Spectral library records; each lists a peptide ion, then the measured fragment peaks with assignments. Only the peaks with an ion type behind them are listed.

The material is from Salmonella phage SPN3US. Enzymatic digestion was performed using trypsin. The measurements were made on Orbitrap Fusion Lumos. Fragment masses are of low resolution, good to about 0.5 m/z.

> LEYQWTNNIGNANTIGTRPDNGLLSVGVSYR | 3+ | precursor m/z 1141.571
1. (136.08 62) (imm Y)
2. (159.16 18) (imm W)
3. (175.06 32) (y1)
4. (215.20 36) (a2)
5. (243.13 100) (b2)
6. (406.18 26) (b3)
7. (425.19 13) (y3)
8. (534.34 19) (b4)
9. (581.30 20) (y5)
10. (680.44 22) (y6)
11. (692.31 14) (a5)
12. (702.32 13) (b5-H2O)
13. (767.34 22) (y7)
14. (846.16 31) (y16^2)
15. (953.29 19) (y18^2)
16. (1045.89 70) (y20^2)
17. (1050.49 89) (y10)
18. (1051.49 27) (y10+i)
19. (1164.58 11) (y11)
Estimated confidence: strong

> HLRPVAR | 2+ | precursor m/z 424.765
1. (157.21 12) (y1-H2O)
2. (158.16 13) (y1-NH3)
3. (175.23 100) (y1)
4. (223.26 72) (a2)
5. (229.18 9) (y2-NH3)
6. (246.26 6) (y2)
7. (251.23 61) (b2)
8. (356.31 30) (y6^2)
9. (389.40 7) (b3-H2O)
10. (390.32 18) (b3-NH3)
11. (442.30 95) (y4)
12. (443.35 4) (y4+i)
13. (581.40 61) (y5-NH3)
14. (582.40 4) (y5-NH3+i)
15. (598.39 8) (y5)
16. (603.42 10) (b5)
17. (646.44 40) (a6)
18. (657.41 8) (b6-NH3)
19. (674.41 39) (b6)
20. (675.34 8) (b6+i)
21. (694.47 80) (y6-NH3)
22. (695.41 7) (y6-NH3+i)
23. (711.49 5) (y6)
Estimated confidence: very strong

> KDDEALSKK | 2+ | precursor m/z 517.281
1. (129.13 77) (y1-H2O)
2. (147.12 47) (y1)
3. (216.23 15) (a2)
4. (244.15 21) (b2)
5. (258.14 12) (y2-NH3)
6. (275.19 15) (y2)
7. (359.22 13) (b3)
8. (453.43 12) (y8^2)
9. (475.36 8) (y4)
10. (508.64 100) (precursor-H2O^2)
11. (672.36 12) (b6)
12. (675.35 9) (y6)
13. (759.45 15) (b7)
14. (790.37 24) (y7)
15. (887.42 23) (b8)
16. (905.45 62) (y8)
Estimated confidence: very strong